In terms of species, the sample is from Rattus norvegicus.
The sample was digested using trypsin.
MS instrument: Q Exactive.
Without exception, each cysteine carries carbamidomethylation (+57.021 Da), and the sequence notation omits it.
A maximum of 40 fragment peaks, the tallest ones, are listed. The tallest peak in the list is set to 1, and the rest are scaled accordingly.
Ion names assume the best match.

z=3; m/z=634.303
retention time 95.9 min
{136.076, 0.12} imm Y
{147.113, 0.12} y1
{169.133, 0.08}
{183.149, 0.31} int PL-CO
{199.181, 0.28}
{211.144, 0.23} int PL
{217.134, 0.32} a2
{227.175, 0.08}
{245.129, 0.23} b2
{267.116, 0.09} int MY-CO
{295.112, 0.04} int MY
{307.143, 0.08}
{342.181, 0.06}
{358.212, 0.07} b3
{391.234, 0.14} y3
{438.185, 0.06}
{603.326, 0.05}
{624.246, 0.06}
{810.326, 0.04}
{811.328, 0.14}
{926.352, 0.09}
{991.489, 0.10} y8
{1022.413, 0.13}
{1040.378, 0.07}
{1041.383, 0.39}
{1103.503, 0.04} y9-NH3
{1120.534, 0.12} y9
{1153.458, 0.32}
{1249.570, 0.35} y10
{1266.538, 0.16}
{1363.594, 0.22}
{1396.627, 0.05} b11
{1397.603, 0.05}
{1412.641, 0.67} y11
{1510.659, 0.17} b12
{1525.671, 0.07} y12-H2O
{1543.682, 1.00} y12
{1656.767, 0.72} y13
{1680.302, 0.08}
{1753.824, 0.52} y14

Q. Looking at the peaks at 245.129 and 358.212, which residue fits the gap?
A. The difference is 113.083, which corresponds to leucine or isoleucine (L/I), residue mass 113.084.

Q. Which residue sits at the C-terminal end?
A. Lysine, i.e. K.

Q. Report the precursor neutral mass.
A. 1899.887 Da, i.e. (m/z − 1.00728) × 3.

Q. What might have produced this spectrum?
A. {"FPLMYEENSRENPFK": "99%"}

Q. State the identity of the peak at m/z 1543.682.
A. Peak at m/z 1543.682, assigned y12: the last 12 residues (MYEENSRENPFK), charge 1+.